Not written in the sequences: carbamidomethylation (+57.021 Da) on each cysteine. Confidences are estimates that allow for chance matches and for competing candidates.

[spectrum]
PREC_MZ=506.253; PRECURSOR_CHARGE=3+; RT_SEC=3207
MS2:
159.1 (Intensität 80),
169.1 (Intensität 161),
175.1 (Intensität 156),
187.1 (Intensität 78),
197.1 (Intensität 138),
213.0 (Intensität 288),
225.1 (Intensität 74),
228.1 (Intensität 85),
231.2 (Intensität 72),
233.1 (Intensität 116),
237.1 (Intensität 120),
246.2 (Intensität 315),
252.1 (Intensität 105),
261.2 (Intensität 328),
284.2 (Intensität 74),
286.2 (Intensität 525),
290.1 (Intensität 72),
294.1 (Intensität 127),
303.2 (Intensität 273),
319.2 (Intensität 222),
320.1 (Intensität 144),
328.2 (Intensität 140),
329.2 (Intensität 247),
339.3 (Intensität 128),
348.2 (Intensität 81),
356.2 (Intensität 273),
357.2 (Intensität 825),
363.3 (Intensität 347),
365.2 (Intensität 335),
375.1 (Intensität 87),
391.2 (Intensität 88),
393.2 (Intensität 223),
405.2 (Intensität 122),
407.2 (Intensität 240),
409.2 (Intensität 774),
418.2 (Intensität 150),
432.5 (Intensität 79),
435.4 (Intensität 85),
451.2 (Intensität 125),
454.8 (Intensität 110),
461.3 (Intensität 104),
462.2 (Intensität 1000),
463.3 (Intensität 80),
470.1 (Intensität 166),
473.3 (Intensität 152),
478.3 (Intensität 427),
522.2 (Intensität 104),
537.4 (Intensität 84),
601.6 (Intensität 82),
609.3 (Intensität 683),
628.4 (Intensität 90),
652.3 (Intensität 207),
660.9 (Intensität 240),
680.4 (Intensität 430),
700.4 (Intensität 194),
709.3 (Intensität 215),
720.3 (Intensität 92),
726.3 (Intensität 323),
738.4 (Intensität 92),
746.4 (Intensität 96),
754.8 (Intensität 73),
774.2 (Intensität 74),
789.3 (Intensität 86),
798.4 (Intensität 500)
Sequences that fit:
#1 VPGTESEHASAIYR 0.99
PTMs: none
Chemical formula: C65H101N19O23
Theoretical neutral mass: 1515.7318 Da
Share of listed intensity explained: 23%
Residues the ladder does not order: G3-E7, I12-Y13
Labelled peaks: 175.1: y(1) | 197.1: b(2) | 409.2: y(7)²⁺ | 451.2: y(3) | 454.8: b(9)²⁺ | 522.2: y(4) | 609.3: y(5) | 660.9: y(12)²⁺ | 680.4: y(6) | 700.4: b(7) | 709.3: y(13)²⁺

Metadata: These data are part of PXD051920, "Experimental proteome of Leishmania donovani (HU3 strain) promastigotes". This sample is of Leishmania donovani origin. Experimental condition: strain: HU3; material: promastigote cells; time: mid-logarithmic growth phase; medium: RPMI with 10% fetal bovine serum and hemin. Proteolysis was carried out with trypsin. MS used: LTQ Orbitrap Velos. Fragments were measured at unit resolution, so match them within 0.5 m/z.